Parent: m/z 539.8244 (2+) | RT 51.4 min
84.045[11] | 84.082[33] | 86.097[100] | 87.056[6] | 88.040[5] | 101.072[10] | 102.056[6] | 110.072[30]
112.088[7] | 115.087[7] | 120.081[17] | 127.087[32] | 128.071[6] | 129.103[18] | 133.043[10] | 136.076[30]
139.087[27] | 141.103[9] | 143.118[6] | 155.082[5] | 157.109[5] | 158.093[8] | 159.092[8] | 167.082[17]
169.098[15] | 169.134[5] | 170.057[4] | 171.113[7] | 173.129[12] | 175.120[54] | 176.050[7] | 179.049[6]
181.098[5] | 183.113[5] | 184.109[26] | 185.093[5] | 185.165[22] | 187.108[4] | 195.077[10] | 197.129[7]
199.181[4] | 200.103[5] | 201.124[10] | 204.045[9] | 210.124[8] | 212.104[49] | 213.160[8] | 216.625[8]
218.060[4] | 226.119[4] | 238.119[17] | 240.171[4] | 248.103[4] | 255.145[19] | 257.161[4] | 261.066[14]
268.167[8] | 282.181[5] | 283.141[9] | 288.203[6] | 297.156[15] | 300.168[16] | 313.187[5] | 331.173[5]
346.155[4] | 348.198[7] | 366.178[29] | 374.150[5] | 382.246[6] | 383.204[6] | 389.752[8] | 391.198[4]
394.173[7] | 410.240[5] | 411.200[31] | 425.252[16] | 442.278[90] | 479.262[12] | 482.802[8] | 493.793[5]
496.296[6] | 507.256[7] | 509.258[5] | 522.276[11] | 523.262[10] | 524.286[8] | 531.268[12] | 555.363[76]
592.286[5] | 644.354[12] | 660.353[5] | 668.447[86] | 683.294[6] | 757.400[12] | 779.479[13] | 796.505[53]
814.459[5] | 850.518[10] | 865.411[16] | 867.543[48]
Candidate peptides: {"(cam)-GPAQIIPAVR": 0.65}
Observed mass: 1077.634 Da
Annotation:
m/z 84.045: Imm-Q-NH3
m/z 86.097: Imm-L/I
m/z 87.056: a1
m/z 101.072: Imm-Q
m/z 112.088: Imm-R-NH3
m/z 141.103: internal PA-CO
m/z 143.118: internal AV-CO
m/z 157.109: y1-H2O
m/z 158.093: y1-NH3
m/z 169.098: internal PA
m/z 171.113: internal AV
m/z 175.120: y1
m/z 184.109: a2
m/z 200.103: internal AQ
m/z 212.104: b2
m/z 255.145: a3
m/z 257.161: y2-NH3
m/z 268.167: internal PAV
m/z 282.181: internal IPA
m/z 283.141: b3
m/z 297.156: internal PAQ
m/z 313.187: internal AQI
m/z 383.204: a4
m/z 394.173: b4-NH3
m/z 410.240: internal PAQI
m/z 411.200: b4
m/z 425.252: y4-NH3
m/z 442.278: y4
m/z 482.802: y9^2+
m/z 507.256: b5-NH3
m/z 524.286: b5
m/z 555.363: y5
m/z 668.447: y6
m/z 779.479: y7-NH3
m/z 796.505: y7
m/z 850.518: y8-NH3
m/z 867.543: y8

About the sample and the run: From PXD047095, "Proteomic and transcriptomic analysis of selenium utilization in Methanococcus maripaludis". The specimen is from Methanococcus maripaludis. The digest was prepared with trypsin. The mass spectrometer used was Q Exactive, with HCD as the fragmentation method.